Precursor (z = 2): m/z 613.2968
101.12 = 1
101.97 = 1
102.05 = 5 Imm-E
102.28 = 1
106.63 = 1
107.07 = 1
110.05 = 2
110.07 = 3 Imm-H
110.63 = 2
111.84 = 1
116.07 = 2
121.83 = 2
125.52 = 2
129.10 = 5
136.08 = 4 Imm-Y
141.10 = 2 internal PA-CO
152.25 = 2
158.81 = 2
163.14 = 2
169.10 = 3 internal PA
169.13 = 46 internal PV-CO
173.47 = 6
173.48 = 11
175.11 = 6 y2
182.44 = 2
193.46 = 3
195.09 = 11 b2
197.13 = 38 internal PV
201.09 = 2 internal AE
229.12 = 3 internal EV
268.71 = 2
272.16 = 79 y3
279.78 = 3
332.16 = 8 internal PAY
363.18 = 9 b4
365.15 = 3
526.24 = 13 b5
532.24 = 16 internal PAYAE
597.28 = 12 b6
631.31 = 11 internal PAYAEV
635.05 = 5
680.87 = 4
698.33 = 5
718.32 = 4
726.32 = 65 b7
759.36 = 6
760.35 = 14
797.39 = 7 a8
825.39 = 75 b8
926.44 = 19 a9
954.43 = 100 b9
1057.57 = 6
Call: GHPAYAEVEPVG
How sure: 99%
Alternatives: none in contention
PTMs: none
Calculated mass: 1224.5775 Da
Bond coverage: 8 of 11
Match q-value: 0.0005
Species: Homo sapiens
Observed mass: 1224.579 Da
Order not shown by the fragments: G1-H2, P3-A4, V11-G12

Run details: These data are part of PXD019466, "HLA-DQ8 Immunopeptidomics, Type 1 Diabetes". The specimen is from Homo sapiens. Peptides presented by HLA-DQ8 were immunopurified from one EBV-transformed B lymphoblastoid cell line to identify linear, spliced and modified peptides. The design is a single sample split into HPLC fractions, with no comparison between conditions. The sample: material: B lymphoblastoid cells (EBV-transformed), HLA-DQ8 immunopurified peptides; extract: anti-HLA-DQ immunoaffinity, acid elution. There was no protease digestion in this experiment. Which instrument? Orbitrap Fusion.